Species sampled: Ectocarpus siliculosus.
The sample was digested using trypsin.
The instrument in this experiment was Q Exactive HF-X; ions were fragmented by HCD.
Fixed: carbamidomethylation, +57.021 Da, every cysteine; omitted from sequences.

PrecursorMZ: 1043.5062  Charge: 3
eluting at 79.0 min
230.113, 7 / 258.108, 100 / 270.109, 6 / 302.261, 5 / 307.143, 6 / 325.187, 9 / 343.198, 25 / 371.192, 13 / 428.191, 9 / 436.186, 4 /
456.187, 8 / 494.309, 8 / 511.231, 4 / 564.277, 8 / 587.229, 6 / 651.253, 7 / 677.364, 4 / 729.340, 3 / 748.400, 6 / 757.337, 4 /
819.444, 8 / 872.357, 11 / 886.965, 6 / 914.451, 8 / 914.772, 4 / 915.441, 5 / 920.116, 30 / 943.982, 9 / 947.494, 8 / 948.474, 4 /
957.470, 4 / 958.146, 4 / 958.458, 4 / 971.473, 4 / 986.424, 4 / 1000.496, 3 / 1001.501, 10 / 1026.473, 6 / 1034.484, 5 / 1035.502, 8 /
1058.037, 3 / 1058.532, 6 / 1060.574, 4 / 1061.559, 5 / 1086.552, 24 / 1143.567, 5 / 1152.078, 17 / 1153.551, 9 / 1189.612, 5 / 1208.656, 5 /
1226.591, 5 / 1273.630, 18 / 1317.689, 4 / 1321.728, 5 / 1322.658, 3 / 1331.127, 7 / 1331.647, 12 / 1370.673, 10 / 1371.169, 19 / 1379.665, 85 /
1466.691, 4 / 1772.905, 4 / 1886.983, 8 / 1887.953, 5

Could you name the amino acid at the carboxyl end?
Lysine, written K.

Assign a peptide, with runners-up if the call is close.
ADAIPDGWMGLDNGPEATKEIQAALKECK
Chance of being right: 99%

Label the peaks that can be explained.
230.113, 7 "a3" / 258.108, 100 "b3" / 270.109, 6 "PDG internal" / 302.261, 5 "n/a" / 307.143, 6 "y2" / 325.187, 9 "n/a" / 343.198, 25 "a4" / 371.192, 13 "b4" / 428.191, 9 "n/a" / 436.186, 4 "y3" /
456.187, 8 "PDGW internal" / 494.309, 8 "n/a" / 511.231, 4 "n/a" / 564.277, 8 "y4" / 587.229, 6 "PDGWM internal" / 651.253, 7 "n/a" / 677.364, 4 "y5" / 729.340, 3 "n/a" / 748.400, 6 "y6" / 757.337, 4 "n/a" /
819.444, 8 "y7" / 872.357, 11 "n/a" / 886.965, 6 "y16++" / 914.451, 8 "n/a" / 914.772, 4 "n/a" / 915.441, 5 "n/a" / 920.116, 30 "n/a" / 943.982, 9 "y17++" / 947.494, 8 "y8" / 948.474, 4 "n/a" /
957.470, 4 "n/a" / 958.146, 4 "n/a" / 958.458, 4 "n/a" / 971.473, 4 "n/a" / 986.424, 4 "n/a" / 1000.496, 3 "n/a" / 1001.501, 10 "y18++" / 1026.473, 6 "b20-NH3++" / 1034.484, 5 "n/a" / 1035.502, 8 "n/a" /
1058.037, 3 "y19++" / 1058.532, 6 "y19++ M+1" / 1060.574, 4 "y9" / 1061.559, 5 "n/a" / 1086.552, 24 "y20++" / 1143.567, 5 "y21-NH3++" / 1152.078, 17 "y21++" / 1153.551, 9 "n/a" / 1189.612, 5 "y10" / 1208.656, 5 "n/a" /
1226.591, 5 "b24++" / 1273.630, 18 "y23++" / 1317.689, 4 "n/a" / 1321.728, 5 "n/a" / 1322.658, 3 "n/a" / 1331.127, 7 "y24++" / 1331.647, 12 "n/a" / 1370.673, 10 "y25-H2O++" / 1371.169, 19 "y25-NH3++" / 1379.665, 85 "y25++" /
1466.691, 4 "n/a" / 1772.905, 4 "y16" / 1886.983, 8 "y17" / 1887.953, 5 "n/a"

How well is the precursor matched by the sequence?
Theoretical m/z = 1043.5058, thus error = +0.4 ppm.

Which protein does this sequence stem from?
Phosphoglycerate kinase (Esi_0151_0005, D8LFP9), residues 331 to 359.